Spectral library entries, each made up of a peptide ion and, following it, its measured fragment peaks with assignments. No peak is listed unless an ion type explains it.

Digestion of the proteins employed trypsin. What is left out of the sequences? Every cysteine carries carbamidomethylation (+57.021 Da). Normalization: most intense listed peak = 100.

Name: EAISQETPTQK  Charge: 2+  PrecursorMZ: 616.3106
86.094 : 39 imm L/I
147.110 : 39 y1
173.083 : 39 a2
201.086 : 39 b2
257.156 : 20 y2-H2O
272.155 : 20 int(AIS)
296.155 : 39 b3-H2O
314.167 : 20 b3
329.181 : 20 int(ISQ)
376.205 : 20 y3
383.194 : 39 b4-H2O
455.263 : 20 y4-H2O
456.254 : 20 y4-NH3
459.736 : 20 y8 2+
473.283 : 20 y4
574.300 : 61 y5
575.294 : 20 y5 iso1
640.267 : 20 b6-H2O
685.350 : 20 y6-H2O
703.361 : 61 y6
741.331 : 20 b7-H2O
742.319 : 20 b7-NH3
831.404 : 20 y7
901.450 : 20 y8-NH3
918.455 : 100 y8
P(correct): 99%

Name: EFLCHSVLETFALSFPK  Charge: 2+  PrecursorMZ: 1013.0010
84.081 : 21 imm K-NH3
86.095 : 28 imm L/I
147.106 : 25 y1
244.156 : 100 y2
249.113 : 36 a2
259.096 : 15 b2-H2O
391.226 : 15 y3
478.253 : 35 y4
591.346 : 26 y5
645.347 : 11 y6-NH3
659.294 : 36 a5
687.273 : 32 b5
756.319 : 15 b6-H2O
774.305 : 15 b6
855.354 : 19 b7-H2O
873.411 : 23 b7
986.484 : 39 b8
1039.530 : 21 y9
1097.497 : 12 b9-H2O
1152.624 : 18 y10
1198.528 : 16 b10-H2O
1216.575 : 12 b10
1338.747 : 42 y12
1363.639 : 19 b11
P(correct): 99%

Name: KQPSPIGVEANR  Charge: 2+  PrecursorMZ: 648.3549
157.106 : 5 y1-H2O
175.126 : 5 y1
239.143 : 21 b2-H2O
257.151 : 16 b2
289.162 : 5 y2
343.176 : 5 y3-NH3
360.203 : 16 y3
367.232 : 5 int(PIGV)
424.213 : 5 b4-NH3
428.236 : 10 y8 2+
489.246 : 10 y4
520.291 : 5 y10 2+
575.308 : 5 y11-H2O 2+
575.792 : 16 y11-NH3 2+
575.812 : 5 y11-H2O 2+ iso1
627.322 : 5 y6-H2O
645.340 : 16 y6
646.351 : 10 y6 iso1
855.447 : 16 y8
942.498 : 10 y9
943.495 : 10 y9 iso1
1021.523 : 10 y10-H2O
1039.573 : 100 y10
1150.572 : 5 y11-NH3
1167.588 : 5 y11
P(correct): 99%